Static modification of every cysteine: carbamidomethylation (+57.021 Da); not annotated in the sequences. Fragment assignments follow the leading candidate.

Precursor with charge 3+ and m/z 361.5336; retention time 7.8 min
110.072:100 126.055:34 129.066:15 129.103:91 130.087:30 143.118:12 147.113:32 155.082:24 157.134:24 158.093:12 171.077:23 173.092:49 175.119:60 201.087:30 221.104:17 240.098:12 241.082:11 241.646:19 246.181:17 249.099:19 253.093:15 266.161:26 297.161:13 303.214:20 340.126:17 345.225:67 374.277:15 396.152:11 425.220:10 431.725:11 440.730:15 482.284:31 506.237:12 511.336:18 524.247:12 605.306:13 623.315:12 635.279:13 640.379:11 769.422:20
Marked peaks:
Imm-H	110.072
y1-18	129.103
y1-17	130.087
y1	147.113
a2	157.134
y2	246.181
y3	374.277
int EEH	396.152
y7-18^2+	440.730
y4	511.336
int EEHK	524.247
y5	640.379
y6	769.422
Top candidate: LAEEEHKVK [99%]
Modifications: none | Elemental formula: C47H79N13O16 | Calculated mass: 1081.5768 Da | Precursor error: +2.0 ppm | Backbone bonds with an ion: 6 of 8 | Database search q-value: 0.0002 | Protein: Peptidyl-prolyl cis-trans isomerase FKBP4 (Fkbp4, P30416) | Location: 418-426 | Precursor neutral mass: 1081.579 Da | Order not fixed by the main ion series: L1-E3

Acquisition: Species sampled: Mus musculus. Conditions of this sample: strain: C57BL/6J; material: isolated lung alveolar type 2 cells; genotype: Sftpc I73T knock-in (I73T/CreERT). Digest: trypsin. Fragment spectra were generated by HCD and measured on Q Exactive HF.